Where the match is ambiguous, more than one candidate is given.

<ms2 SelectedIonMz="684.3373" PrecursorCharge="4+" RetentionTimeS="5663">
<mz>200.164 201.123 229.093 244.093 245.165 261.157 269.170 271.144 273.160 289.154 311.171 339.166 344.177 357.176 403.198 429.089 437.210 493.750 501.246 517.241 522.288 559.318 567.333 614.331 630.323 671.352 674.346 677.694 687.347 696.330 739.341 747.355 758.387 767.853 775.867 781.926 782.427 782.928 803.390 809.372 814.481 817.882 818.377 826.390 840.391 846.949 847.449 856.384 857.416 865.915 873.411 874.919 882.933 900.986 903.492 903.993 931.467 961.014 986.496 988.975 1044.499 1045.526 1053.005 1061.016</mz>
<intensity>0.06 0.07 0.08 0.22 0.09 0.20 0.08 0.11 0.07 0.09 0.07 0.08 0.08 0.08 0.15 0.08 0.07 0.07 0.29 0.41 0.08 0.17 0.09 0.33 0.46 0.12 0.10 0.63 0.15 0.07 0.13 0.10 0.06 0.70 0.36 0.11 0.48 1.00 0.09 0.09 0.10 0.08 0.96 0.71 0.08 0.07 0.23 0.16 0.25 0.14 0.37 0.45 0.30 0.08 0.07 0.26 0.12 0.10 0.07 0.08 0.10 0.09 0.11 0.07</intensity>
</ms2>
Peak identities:
ion	m/z
y2 +NK	261.16
y5 +GLQ	559.32
y6 +D	674.35
y7 +E	803.39
y8(3+) +K	311.17
y9 +N	1045.53
y13(2+)	739.34
y14(2+) +G	767.85
y15(2+) +T	818.38
y16(2+) +L	874.92
y18(2+) +DL	988.98
y20(2+) +GA	1053.01
b2 +(+42.01)-VF	289.15
b3 +N	403.20
b4 +N	517.24
b5 +I	630.32
b6 +G	687.35
b7 +A	758.39
b8 +D	873.41
b9 +L	986.50
y15-H2O(2+)	809.37
y16-H2O(2+)	865.92
y20-NH3(2+)	1044.50
b2-H2O	271.14
b8-NH3	856.38
internal NN	229.09
internal EN	244.09
internal IGAD	357.18
Top candidate: (+42.01)-VFNNIGADLLTGSESENKEDGLQNK
Certainty: 0.99
Other possibilities: none
Theoretical neutral mass: 2733.3093 Da | Precursor error: +3.9 ppm | Intensity explained: 46% | Bonds covered: 17 of 24 | From protein: SCY1-like protein 2 (SCYL2, Q6P3W7) | Measured neutral mass: 2733.320 Da | Order not shown by the fragments: V1-F2, S13-E16, G21-Q23, N24-K25

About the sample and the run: The sample material stems from Homo sapiens. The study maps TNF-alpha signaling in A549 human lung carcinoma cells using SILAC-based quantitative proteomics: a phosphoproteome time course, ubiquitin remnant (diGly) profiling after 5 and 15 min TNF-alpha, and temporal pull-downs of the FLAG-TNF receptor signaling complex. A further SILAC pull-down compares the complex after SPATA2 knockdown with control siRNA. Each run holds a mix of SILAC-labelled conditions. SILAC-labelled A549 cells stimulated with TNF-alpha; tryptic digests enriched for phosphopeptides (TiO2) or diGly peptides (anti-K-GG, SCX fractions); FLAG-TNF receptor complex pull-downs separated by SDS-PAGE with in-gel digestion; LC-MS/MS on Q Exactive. Recorded for this sample: strain: A549; material: cells; treatment: TNF-alpha; extract: FLAG-TNF receptor complex pull-down, in-gel digestion; method: SILAC labelling; fraction: 3. The proteins had been digested by trypsin. Fragmentation: HCD.